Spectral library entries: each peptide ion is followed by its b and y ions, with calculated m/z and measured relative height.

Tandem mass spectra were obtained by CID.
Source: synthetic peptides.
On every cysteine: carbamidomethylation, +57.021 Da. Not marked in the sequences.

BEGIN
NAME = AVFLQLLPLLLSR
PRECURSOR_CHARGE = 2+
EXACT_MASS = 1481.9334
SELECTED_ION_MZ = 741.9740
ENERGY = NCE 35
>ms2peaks
(262.1510 30) y2+
(318.1812 60) b3+
(375.2350 70) y3+
(431.2653 90) b4+
(488.3191 30) y4+
(526.8450 20) y9++
(559.3239 100) b5+
(583.3870 30) y10++
(601.4032 20) y5+
(656.9212 150) y11++
(672.4079 410) b6+
(698.4559 1000) y6+
(785.4920 600) b7+
(811.5400 590) y7+
(882.5447 10) b8+
(924.6241 350) y8+
(995.6288 30) b9+
(1052.6826 270) y9+
(1108.7129 110) b10+
(1165.7667 40) y10+
(1221.7970 80) b11+
END

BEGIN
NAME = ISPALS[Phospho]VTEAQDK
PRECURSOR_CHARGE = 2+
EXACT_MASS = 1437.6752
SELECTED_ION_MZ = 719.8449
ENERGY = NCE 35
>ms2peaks
(262.1397 10) y2+
(369.2133 20) b4+
(390.1983 20) y3+
(461.2354 60) y4+
(482.2973 50) b5+
(571.2605 480) y10++
(590.2780 40) y5+
(619.7869 1000) y11++
(663.3029 60) y12++
(691.3257 170) y6+
(790.3941 20) y7+
(957.3925 100) y8+
(978.4543 10) b9+
(1070.4766 20) y9+
(1177.5500 10) b11+
(1238.5664 20) y11+
(1292.5770 10) b12+
END

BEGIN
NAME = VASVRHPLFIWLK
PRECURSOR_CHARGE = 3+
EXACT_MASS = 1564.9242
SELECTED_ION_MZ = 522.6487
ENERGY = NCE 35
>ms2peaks
(171.1128 40) b2+
(258.1448 20) b3+
(260.1969 30) y2+
(325.6903 40) b6++
(357.2133 10) b4+
(374.2166 50) b7++
(410.2600 30) y6++
(430.7587 140) b8++
(446.2762 60) y3+
(458.7864 870) y7++
(504.2929 360) b9++
(513.3143 180) b5+
(559.3602 70) y4+
(560.8349 90) b10++
(605.3664 40) y9++
(650.3733 530) b6+
(653.8746 200) b11++
(654.9006 70) y10++
(698.4166 1000) y11++
(706.4286 340) y5+
(710.4166 190) b12++
(733.9352 510) y12++
(819.5127 50) y6+
(860.5101 20) b8+
(916.5655 50) y7+
END

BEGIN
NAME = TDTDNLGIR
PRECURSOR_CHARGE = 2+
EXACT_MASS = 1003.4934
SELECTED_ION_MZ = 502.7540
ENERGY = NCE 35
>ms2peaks
(175.1190 160) y1+
(217.0819 320) b2+
(288.2030 90) y2+
(318.1296 60) b3+
(344.1928 20) y6++
(345.2245 600) y3+
(394.7167 160) y7++
(433.1565 100) b4+
(452.2302 50) y8++
(458.3085 200) y4+
(547.1995 60) b5+
(572.3515 220) y5+
(660.2835 160) b6+
(687.3784 270) y6+
(717.3050 30) b7+
(788.4261 1000) y7+
(830.3890 70) b8+
(903.4531 40) y8+
END

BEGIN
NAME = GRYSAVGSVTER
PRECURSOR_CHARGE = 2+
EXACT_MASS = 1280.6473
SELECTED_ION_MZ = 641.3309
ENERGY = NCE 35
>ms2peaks
(214.1299 170) b2+
(304.1616 130) y2+
(317.6690 20) b6++
(377.1932 50) b3+
(389.6957 40) b8++
(405.2092 110) y3+
(464.2252 70) b4+
(489.7538 50) b10++
(504.2776 120) y4+
(534.7697 20) y10++
(535.2623 160) b5+
(554.2751 50) b11++
(591.3097 200) y5+
(612.8202 50) y11++
(634.3307 310) b6+
(648.3311 880) y6+
(691.3522 140) b7+
(747.3995 790) y7+
(778.3842 260) b8+
(818.4366 490) y8+
(877.4526 470) b9+
(905.4687 730) y9+
(978.5003 240) b10+
(1068.5320 1000) y10+
(1107.5430 970) b11+
END

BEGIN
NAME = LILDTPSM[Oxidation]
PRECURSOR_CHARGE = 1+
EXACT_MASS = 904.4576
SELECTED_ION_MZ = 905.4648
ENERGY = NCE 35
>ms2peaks
(350.1380 1000) y3+
(451.1857 200) y4+
(455.2864 10) b4+
(556.3341 260) b5+
(566.2126 90) y5+
(653.3868 70) b6+
(679.2967 340) y6+
(740.4189 160) b7+
(792.3808 20) y7+
END

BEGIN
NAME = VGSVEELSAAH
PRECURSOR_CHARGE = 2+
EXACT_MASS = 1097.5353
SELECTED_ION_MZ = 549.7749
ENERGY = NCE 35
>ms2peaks
(156.0768 30) y1+
(157.0972 10) b2+
(227.1139 50) y2+
(244.1292 80) b3+
(298.1510 210) y3+
(343.1976 70) b4+
(378.6798 40) y7++
(385.1830 400) y4+
(428.2140 40) y8++
(471.7300 100) y9++
(472.2402 150) b5+
(498.2671 320) y5+
(500.2407 70) y10++
(601.2828 80) b6+
(627.3097 470) y6+
(714.3668 150) b7+
(756.3522 1000) y7+
(801.3989 50) b8+
(855.4207 190) y8+
(872.4360 20) b9+
(942.4527 190) y9+
(943.4731 150) b10+
(999.4742 150) y10+
END

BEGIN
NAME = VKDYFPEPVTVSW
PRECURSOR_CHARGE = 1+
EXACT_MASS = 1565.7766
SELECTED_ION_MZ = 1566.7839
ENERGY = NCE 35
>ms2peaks
(506.2609 30) b4+
(653.3293 60) b5+
(688.3665 160) y6+
(750.3821 10) b6+
(879.4247 310) b7+
(914.4618 430) y8+
(976.4775 30) b8+
(1061.5303 150) y9+
(1075.5459 350) b9+
(1176.5935 140) b10+
(1224.5935 40) y10+
(1275.6620 1000) b11+
(1339.6205 10) y11+
(1362.6940 370) b12+
(1467.7155 30) y12+
END

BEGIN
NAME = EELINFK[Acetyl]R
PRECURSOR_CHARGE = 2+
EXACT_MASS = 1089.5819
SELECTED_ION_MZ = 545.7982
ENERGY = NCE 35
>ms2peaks
(175.1190 50) y1+
(259.0925 50) b2+
(345.2245 140) y2+
(360.2136 40) y5++
(372.1765 60) b3+
(416.7556 110) y6++
(485.2606 70) b4+
(492.2929 290) y3+
(599.3035 20) b5+
(606.3358 1000) y4+
(719.4199 210) y5+
(746.3719 10) b6+
(832.5040 110) y6+
(916.4775 20) b7+
END

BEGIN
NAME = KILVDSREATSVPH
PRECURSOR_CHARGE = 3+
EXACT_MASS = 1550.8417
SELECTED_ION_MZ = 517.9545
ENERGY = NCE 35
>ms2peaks
(156.0768 50) y1+
(242.1863 30) b2+
(253.1295 300) y2+
(355.2704 20) b3+
(406.7531 20) b7++
(439.2299 20) y4+
(448.7329 20) y8++
(454.3388 30) b4+
(471.2744 20) b8++
(492.2489 1000) y9++
(506.7929 60) b9++
(540.2776 30) y5+
(549.7623 100) y10++
(557.3168 20) b10++
(569.3657 460) b5+
(599.2966 180) y11++
(600.8328 70) b11++
(611.3148 10) y6+
(650.3670 290) b12++
(656.3978 1000) b6+
(698.8934 110) b13++
(712.3806 800) y13++
END